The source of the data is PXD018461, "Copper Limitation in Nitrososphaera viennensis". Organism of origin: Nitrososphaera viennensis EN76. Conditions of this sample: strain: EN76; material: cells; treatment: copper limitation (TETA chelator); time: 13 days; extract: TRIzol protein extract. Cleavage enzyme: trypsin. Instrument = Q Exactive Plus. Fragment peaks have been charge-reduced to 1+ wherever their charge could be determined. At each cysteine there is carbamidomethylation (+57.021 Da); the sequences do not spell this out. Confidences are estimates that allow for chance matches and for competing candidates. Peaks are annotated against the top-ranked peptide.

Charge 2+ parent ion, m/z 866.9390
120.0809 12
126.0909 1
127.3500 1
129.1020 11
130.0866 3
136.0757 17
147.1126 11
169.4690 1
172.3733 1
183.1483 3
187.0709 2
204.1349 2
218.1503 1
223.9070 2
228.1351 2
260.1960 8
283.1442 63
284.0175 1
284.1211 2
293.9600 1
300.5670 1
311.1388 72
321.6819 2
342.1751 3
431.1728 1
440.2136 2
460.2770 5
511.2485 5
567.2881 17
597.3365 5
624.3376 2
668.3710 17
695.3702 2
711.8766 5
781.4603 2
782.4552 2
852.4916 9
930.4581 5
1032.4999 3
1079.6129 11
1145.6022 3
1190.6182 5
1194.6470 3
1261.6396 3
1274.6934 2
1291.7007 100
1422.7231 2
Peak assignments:
147.11 y1+ +K
260.20 y2+ +L
460.28 y4+ +AE
597.34 y5+ +H
668.37 y6+ +A
781.46 y7+ +I
852.49 y8+ +A
1079.61 y10+ +GK[+42.0106]
1194.65 y11+ +D
1291.70 y12+ +P
711.88 y13++ +M
311.14 b2+ +FY
129.10 y1-H2O+
130.09 y1-NH3+
283.14 a2+
228.14 internal-GK[+42.0106]
440.21 internal-PDGK[+42.0106]
511.25 internal-PDGK[+42.0106]A
624.34 internal-PDGK[+42.0106]AI
120.08 immonium F
126.09 immonium K(ac)-NH3
136.08 immonium Y
Hits:
- FYMPDGK[+42.0106]AIAHAELK, probability 90%
Mods: acetylation on K7 | Molecular formula: C80H121N19O22S | Precursor error: -1.1 ppm | Intensity explained: 84% | Cleavages seen: 11 of 14